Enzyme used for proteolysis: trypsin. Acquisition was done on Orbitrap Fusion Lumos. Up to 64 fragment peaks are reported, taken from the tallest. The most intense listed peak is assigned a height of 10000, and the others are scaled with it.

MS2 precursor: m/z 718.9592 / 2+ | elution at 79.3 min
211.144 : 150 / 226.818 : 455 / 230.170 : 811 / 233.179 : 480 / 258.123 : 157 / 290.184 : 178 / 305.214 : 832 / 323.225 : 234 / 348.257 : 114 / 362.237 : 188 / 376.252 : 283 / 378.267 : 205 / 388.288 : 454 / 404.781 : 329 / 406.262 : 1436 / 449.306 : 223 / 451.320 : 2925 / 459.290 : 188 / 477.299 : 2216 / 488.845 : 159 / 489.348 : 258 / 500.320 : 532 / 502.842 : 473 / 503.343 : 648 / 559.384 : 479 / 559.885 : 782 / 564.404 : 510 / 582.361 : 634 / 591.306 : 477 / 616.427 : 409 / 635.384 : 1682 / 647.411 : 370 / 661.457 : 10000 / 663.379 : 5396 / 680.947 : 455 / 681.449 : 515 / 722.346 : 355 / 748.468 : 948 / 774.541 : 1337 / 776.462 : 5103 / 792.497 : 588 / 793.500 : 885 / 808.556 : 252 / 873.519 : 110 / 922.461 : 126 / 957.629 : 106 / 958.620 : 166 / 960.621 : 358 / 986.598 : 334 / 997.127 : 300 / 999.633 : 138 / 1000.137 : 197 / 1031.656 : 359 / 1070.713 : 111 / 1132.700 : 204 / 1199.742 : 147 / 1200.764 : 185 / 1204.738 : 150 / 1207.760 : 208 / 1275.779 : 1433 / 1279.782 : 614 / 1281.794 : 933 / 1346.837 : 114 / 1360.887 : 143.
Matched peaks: 211.144 int(IP); 258.123 int(AW); 305.214 tag ion; 378.267 a1; 406.262 b1; 449.306 a2; 451.320 y1; 459.290 b2-H2O; 477.299 b2; 564.404 y2; 635.384 a3; 661.457 y3; 663.379 b3; 748.468 a4; 774.541 y4; 776.462 b4; 873.519 b5; 960.621 y5; 986.598 b6; 1031.656 y6
Match: [TMTpro]-TAWIPLK[TMTpro] [99%]
Modifications: a TMTpro tag on the N-terminus and a TMTpro tag on K7 | Elemental formula: C57[13C]14H115N11[15N]4O15 | Intensity explained: 67% | Neutral mass: 1435.904 Da